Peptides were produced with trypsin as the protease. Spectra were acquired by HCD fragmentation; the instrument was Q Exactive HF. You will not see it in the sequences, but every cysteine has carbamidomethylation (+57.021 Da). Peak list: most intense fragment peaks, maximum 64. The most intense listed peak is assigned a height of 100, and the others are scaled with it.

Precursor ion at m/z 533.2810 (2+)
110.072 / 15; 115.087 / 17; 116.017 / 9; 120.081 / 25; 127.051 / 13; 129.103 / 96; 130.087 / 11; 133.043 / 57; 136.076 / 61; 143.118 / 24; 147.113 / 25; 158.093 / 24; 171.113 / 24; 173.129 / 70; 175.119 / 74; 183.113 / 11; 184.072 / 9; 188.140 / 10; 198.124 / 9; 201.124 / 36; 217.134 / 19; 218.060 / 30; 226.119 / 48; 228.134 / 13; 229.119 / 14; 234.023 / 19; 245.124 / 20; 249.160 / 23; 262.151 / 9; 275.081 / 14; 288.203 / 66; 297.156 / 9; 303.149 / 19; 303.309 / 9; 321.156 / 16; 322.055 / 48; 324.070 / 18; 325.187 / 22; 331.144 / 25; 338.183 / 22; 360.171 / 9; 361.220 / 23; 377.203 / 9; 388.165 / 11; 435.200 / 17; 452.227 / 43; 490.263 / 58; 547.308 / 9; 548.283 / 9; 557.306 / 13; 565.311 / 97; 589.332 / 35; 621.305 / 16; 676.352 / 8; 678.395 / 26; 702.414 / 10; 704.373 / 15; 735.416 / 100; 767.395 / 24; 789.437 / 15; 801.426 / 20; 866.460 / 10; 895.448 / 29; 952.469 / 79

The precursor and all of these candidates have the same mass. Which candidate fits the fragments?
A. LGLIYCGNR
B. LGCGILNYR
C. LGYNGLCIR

(B)
Matched b and y ions by option: 4 for A, 11 for B and 5 for C.

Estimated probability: 99%
Ions assigned: y6 735.416, y4 565.311, y8 952.469, y1 175.119, imm. Y 136.076, imm. C(cam) 133.043, y3 452.227, y7 895.448, y5 678.395, b3 331.144, y1-NH3 158.093, a2 143.118, b2 171.113, y2 338.183, a3 303.149, y3-NH3 435.200, y2-NH3 321.156, internal-GCG 275.081, b4 388.165, a4 360.171, y4-NH3 548.283